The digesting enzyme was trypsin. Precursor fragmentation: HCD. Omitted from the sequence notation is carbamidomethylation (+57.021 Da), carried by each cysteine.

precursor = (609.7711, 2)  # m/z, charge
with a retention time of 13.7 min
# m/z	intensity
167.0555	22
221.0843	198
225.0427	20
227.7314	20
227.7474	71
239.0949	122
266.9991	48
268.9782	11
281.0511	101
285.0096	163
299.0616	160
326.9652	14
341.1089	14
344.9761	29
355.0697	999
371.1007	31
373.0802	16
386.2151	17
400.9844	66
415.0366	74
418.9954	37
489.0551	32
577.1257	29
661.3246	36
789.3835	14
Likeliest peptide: EDNAQSSTPNR (0.90)
Calculated mass: 1217.5273 Da; Mass error: +0.3 ppm; Bonds covered: 3 of 10; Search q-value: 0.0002; Observed mass: 1217.528 Da
Explained peaks: 386.2151 = y3, 661.3246 = y6, 789.3835 = y7, 341.1089 = b3-H2O